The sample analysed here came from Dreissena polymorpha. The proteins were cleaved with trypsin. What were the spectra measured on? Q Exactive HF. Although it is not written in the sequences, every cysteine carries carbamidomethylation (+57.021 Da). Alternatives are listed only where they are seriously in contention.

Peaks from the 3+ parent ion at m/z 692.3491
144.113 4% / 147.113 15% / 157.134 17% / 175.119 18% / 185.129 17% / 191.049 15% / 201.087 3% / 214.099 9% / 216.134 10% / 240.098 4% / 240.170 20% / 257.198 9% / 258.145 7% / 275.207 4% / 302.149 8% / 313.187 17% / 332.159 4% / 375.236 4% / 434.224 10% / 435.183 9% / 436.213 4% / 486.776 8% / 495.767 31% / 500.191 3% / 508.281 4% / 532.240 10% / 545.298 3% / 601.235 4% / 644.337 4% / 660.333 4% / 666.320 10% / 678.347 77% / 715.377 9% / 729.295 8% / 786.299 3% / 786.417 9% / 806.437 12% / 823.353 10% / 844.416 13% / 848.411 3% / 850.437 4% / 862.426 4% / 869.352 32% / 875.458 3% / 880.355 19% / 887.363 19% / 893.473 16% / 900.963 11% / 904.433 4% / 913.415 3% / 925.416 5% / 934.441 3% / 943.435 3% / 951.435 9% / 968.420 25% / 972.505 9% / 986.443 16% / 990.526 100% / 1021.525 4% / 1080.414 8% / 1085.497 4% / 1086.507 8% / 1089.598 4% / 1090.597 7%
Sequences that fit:
1. [Carbamyl]-M[Oxidation]ATHTQGTVVPSKPFSAEK | 0.85
Mods: carbamylation on the N-terminus and oxidation on M1 | Chemical formula: C89H143N25O30S | Bond coverage: 12 of 18 | Neutral mass: 2074.025 Da | Stretches of unproven order: A2-H4, G7-T8, P14-F15, S16-E18
Fragment annotation: 147.113 is y1, 191.049 is b1, 201.087 is int AE, 216.134 is int SK, 258.145 is y2-H2O, 313.187 is int PSK, 332.159 is int PFS, 434.224 is y4, 435.183 is b8-H2O²⁺, 495.767 is y9²⁺, 500.191 is b4, 532.240 is int PFSAE, 545.298 is y10²⁺, 601.235 is b5, 644.337 is int PSKPFS, 660.333 is y6-H2O, 678.347 is y6, 729.295 is b6, 806.437 is y7, 869.352 is b8-H2O, 875.458 is y8-H2O, 887.363 is b8, 893.473 is y8, 968.420 is b9-H2O, 972.505 is y9-H2O, 986.443 is b9, 990.526 is y9, 1085.497 is b10, 1089.598 is y10